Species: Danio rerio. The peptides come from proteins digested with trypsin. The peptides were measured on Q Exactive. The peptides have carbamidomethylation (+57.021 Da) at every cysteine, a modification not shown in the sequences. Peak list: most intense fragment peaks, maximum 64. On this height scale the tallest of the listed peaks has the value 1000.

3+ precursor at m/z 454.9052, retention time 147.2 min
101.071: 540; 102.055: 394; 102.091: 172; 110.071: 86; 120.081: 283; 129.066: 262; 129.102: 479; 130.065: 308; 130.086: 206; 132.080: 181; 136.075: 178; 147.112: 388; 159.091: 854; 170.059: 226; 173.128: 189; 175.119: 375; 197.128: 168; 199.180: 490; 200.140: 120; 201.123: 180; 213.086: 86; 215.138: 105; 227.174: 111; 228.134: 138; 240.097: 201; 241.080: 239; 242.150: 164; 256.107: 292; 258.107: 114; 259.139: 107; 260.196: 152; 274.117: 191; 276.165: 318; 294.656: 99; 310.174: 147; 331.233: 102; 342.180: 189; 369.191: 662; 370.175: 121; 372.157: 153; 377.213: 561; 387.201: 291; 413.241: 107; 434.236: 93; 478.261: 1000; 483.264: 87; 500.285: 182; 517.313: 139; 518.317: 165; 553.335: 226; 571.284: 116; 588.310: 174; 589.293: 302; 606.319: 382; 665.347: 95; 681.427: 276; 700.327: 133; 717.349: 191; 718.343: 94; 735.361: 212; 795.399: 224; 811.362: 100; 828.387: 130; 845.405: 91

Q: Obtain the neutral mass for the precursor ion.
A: 1361.694 Da, calculated as (m/z − 1.00728) × 3.

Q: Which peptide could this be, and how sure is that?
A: WSLLQEQTTTR
Estimated probability: 0.99

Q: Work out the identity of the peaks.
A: 478.261 -> y4; 159.091 -> Imm-W; 369.191 -> b3-18; 377.213 -> y3; 101.071 -> Imm-Q; 199.180 -> LL-28 internal; 102.055 -> Imm-E; 606.319 -> y5; 175.119 -> y1; 276.165 -> y2; 589.293 -> y5-17; 256.107 -> b2-18; 387.201 -> b3; 735.361 -> y6; 240.097 -> QE-18 internal; 717.349 -> y6-18; 274.117 -> b2; 173.128 -> SL-28 internal; 500.285 -> b4; 201.123 -> SL internal; 588.310 -> y5-18; 242.150 -> LQ internal; 258.107 -> QE internal; 227.174 -> LL internal; 259.139 -> y2-17; 294.656 -> y5-18^2+; 845.405 -> y7-18

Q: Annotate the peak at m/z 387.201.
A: m/z 387.201 is identified as b3, representing the first 3 residues (WSL), charge 1+.

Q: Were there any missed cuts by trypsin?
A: Missed cleavages: none.